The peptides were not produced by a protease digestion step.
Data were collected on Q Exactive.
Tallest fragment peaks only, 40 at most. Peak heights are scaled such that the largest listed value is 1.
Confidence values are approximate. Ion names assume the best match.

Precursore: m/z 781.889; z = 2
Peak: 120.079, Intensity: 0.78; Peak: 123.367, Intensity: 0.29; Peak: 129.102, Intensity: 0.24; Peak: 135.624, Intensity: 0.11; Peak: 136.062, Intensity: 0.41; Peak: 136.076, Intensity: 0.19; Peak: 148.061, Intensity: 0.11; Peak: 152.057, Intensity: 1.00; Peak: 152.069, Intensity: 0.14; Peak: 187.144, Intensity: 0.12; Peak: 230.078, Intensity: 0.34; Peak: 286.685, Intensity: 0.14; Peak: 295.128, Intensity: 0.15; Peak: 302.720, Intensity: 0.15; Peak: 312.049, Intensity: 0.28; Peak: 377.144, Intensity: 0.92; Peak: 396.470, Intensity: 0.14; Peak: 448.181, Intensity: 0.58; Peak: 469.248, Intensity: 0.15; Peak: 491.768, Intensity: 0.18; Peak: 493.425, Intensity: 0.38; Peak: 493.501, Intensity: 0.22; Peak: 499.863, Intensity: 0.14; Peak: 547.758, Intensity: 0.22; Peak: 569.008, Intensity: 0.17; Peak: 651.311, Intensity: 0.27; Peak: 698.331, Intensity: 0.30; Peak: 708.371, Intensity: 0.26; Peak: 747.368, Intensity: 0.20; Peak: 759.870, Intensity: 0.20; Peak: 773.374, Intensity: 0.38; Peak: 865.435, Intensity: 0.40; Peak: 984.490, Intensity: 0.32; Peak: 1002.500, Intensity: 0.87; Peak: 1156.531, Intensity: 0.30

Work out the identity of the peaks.
  120.079 immonium F
  148.061 y1
  230.078 b2
  295.128 y2
  377.144 b3
  448.181 b4
  651.311 y5
  698.331 b6
  708.371 b12++
  747.368 y6-NH3
  773.374 p-NH3++
  865.435 y7
  984.490 y8-H2O
  1002.500 y8

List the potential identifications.
  NDFAIHTLKNNFE 99%

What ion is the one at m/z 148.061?
The signal at m/z 148.061 is annotated y1: the last residue (E), charge 1+.

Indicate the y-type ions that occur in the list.
y1, y2, y5, y7 and y8.